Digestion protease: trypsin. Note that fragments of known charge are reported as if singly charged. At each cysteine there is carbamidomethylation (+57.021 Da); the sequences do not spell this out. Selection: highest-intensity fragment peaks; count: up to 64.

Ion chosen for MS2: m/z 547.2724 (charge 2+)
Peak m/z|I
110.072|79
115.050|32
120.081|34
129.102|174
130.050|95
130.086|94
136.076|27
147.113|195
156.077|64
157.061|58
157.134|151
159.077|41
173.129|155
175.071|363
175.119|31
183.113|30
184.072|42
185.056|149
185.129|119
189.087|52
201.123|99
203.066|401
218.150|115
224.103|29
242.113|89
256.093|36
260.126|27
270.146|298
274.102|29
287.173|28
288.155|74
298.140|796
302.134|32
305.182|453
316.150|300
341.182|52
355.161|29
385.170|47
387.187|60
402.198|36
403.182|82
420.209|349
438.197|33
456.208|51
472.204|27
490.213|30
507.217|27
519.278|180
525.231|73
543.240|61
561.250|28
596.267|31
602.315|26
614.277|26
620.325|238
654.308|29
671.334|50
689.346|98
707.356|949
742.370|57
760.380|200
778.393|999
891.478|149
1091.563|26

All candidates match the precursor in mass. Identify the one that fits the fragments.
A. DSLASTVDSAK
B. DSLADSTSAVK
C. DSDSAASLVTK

DSLASTVDSAK, labeled A.

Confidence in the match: 0.99
Fragment assignments:
147.113 y1
218.150 y2
305.182 y3
420.209 y4
519.278 y5
620.325 y6
707.356 y7
778.393 y8
891.478 y9
203.066 b2
316.150 b3
387.187 b4
129.102 y1-H2O
130.086 y1-NH3
201.123 y2-NH3
287.173 y3-H2O
402.198 y4-H2O
403.182 y4-NH3
602.315 y6-H2O
689.346 y7-H2O
760.380 y8-H2O
185.056 b2-H2O
298.140 b3-H2O
456.208 b5-H2O
175.071 a2
288.155 a3
157.134 internal-LA-CO
159.077 internal-AS
185.129 internal-LA
189.087 internal-ST
242.113 internal-AST-H2O
256.093 internal-DSA-H2O
260.126 internal-AST
274.102 internal-DSA
302.134 internal-VDS